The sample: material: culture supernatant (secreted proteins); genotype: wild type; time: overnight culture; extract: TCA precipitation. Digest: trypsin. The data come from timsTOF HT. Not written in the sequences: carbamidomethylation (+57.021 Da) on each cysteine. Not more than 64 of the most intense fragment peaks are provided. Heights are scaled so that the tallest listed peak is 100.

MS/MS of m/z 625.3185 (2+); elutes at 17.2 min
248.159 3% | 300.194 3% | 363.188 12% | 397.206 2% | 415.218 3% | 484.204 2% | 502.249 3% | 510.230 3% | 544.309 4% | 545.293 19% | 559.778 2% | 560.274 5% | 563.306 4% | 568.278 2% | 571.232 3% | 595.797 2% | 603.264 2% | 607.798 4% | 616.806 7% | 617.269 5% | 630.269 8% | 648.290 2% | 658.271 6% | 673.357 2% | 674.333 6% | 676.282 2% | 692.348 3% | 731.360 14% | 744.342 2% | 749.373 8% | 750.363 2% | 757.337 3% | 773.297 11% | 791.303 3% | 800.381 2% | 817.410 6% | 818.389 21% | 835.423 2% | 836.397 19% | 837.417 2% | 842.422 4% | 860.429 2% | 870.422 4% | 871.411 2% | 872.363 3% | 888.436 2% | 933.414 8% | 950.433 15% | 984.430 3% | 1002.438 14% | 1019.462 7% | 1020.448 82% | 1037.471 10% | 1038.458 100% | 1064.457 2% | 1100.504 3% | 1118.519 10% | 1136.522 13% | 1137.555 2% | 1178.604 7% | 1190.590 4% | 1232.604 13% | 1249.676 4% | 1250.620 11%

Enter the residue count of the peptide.
Peptide length = 12 residues.

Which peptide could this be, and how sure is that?
IVSDSGETVNTK (confident, 99%)

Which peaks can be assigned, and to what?
1020.448: y10-NH3, 818.389: y8-NH3, 545.293: y5-NH3, 950.433: y9, 731.360: y7-NH3, 1136.522: y11, 1118.519: y11-H2O, 1037.471: y10, 933.414: y9-NH3, 616.806: precursor-NH3²⁺, 1019.462: y10-H2O, 674.333: y6-NH3, 817.410: y8-H2O, 870.422: b9-H2O, 544.309: y5-H2O, 510.230: y10-H2O²⁺, 300.194: b3, 502.249: b5, 415.218: b4, 248.159: y2, 835.423: y8, 397.206: b4-H2O, 673.357: y6-H2O, 559.778: y11-H2O²⁺, 860.429: a9, 888.436: b9

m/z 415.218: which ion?
m/z 415.218 = b4; the first 4 residues (IVSD), charge 1+.